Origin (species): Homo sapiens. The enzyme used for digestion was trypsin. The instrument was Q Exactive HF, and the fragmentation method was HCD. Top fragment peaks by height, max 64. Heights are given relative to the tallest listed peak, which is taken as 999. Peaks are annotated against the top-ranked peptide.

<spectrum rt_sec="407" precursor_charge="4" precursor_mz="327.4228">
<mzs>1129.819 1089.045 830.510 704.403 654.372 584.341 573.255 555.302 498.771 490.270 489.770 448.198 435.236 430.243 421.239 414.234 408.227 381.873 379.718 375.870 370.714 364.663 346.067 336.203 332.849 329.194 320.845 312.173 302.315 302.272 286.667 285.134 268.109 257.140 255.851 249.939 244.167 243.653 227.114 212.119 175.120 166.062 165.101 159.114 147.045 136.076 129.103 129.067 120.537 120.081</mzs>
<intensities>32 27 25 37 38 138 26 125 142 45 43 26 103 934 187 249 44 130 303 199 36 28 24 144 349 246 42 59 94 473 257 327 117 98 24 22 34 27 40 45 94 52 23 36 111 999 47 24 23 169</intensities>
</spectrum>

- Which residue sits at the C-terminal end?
  That is arginine (R).

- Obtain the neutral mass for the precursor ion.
  1305.662 Da, from (m/z − 1.00728) × 4.

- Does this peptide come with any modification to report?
  No, none to report.

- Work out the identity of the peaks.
  175.120 y1 +R | 329.194 y3 +PG | 165.101 y3^2+ | 286.667 y5^2+ +SR | 336.203 y6^2+ +V | 379.718 y7^2+ +S | 430.243 y8^2+ +T | 498.771 y9^2+ +H | 332.849 y9^3+ | 381.873 y10^3+ +F | 448.198 b3 +YFH | 555.302 y5-NH3 | 654.372 y6-NH3 | 370.714 y7-H2O^2+ | 421.239 y8-H2O^2+ | 489.770 y9-H2O^2+ | 257.140 FH-CO internal | 285.134 FH internal | 120.081 Imm-F | 136.076 Imm-Y | 490.270 y9-H2O^2+ iso1

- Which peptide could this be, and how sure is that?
  YFHTSVSRPGR
Confidence: 0.99

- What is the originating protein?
  HLA class I histocompatibility antigen, alpha chain E (HLA-E, P13747), residues 28 to 38.

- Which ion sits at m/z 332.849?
  The identity of the m/z 332.849 peak is y9^3+: the last 9 residues (HTSVSRPGR), charge 3+.

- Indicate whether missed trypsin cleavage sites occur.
  It has none.